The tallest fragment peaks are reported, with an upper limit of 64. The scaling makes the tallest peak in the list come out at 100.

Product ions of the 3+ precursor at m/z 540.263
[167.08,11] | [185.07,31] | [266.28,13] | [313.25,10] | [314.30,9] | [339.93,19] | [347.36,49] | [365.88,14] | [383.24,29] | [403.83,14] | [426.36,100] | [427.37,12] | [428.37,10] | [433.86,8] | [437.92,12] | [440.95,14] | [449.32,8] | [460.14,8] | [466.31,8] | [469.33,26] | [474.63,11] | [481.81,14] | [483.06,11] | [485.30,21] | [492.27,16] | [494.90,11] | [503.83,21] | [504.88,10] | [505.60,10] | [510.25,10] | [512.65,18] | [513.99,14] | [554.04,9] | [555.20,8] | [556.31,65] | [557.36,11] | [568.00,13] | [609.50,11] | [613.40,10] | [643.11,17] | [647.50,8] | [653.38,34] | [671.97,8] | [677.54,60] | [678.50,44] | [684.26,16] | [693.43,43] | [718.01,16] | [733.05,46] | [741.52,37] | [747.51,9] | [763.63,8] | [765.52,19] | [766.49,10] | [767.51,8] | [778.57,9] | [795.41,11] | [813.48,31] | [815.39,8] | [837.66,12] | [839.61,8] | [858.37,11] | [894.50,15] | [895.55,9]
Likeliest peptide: HQAFEAELHANADR(+10)
Probability: 99%
PTMs: a heavy SILAC label on R14
Theoretical neutral mass: 1617.7523 Da
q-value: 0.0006
Precursor neutral mass: 1617.767 Da
Order taken from the database: A3-E5, N11-D13
Peaks accounted for: 185.07 is y1, 485.30 is y4, 556.31 is y5, 693.43 is y6, 347.36 is y6^2, 403.83 is y7^2, 503.83 is y9^2, 677.54 is y12^2, 741.52 is y13^2, 266.28 is b2, 613.40 is b5, 684.26 is b6, 813.48 is b7, 568.00 is b10^2, 718.01 is b13^2, 466.31 is b4-H2O, 494.90 is y13^3 or y9-H2O^2, 557.36 is y5+i

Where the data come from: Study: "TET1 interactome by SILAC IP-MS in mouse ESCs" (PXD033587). The biological material was derived from Mus musculus. The protease here was trypsin. Acquired on LTQ Orbitrap Velos with CID. MS2 resolution: low (0.5 m/z tolerance).